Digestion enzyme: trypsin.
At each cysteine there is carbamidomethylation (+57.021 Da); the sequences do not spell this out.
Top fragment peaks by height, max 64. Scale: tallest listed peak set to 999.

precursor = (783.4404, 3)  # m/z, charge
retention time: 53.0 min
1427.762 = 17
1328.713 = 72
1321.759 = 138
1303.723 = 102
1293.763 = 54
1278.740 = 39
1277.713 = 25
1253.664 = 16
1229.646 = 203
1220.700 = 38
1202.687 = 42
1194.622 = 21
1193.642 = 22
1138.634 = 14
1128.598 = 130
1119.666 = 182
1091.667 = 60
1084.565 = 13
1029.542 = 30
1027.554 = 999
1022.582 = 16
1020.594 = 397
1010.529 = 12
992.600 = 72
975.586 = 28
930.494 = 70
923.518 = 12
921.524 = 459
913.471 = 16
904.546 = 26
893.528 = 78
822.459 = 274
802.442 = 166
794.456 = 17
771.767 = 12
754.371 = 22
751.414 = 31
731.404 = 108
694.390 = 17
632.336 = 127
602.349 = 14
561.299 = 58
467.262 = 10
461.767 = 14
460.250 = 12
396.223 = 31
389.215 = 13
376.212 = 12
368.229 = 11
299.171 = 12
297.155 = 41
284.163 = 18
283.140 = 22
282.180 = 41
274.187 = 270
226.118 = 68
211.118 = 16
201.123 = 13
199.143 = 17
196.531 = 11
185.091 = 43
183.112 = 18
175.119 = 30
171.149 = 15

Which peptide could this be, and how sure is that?
  ARPGQLAGAVVVTTPQAVATADVR: 0.99

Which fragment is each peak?
1027.554 [y10], 921.524 [b10], 1020.594 [b11], 822.459 [b9], 274.187 [y2], 1229.646 [y12], 1119.666 [b12], 802.442 [y8], 1321.759 [b14], 1128.598 [y11], 632.336 [y6], 731.404 [y7], 893.528 [a10], 1328.713 [y13], 992.600 [a11], 930.494 [y9], 226.118 [int(PQ)], 1091.667 [a12], 561.299 [y5], 1293.763 [a14], 1202.687 [b13-H2O], 297.155 [int(PQA)], 1220.700 [b13], 751.414 [b8], 396.223 [int(PGQL)], 175.119 [y1], 1029.542 [b22-NH3^2+], 283.140 [int(PGQ)], 183.112 [int(VT-H2O)], 199.143 [int(VV)], 794.456 [a9], 913.471 [y9-NH3], 211.118 [b2-NH3], 171.149 [int(VV-CO)], 602.349 [b13-NH3^2+], 201.123 [int(VT)], 389.215 [y3], 460.250 [y4], 299.171 [int(GQL)], 1010.529 [y10-NH3], 376.212 [b8^2+], 467.262 [int(PGQLA)]

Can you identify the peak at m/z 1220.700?
Assignment for m/z 1220.700: b13, i.e. the first 13 residues (ARPGQLAGAVVVT), charge 1+.

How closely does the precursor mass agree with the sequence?
Calculation gives m/z 783.4397, hence an error of +0.9 ppm.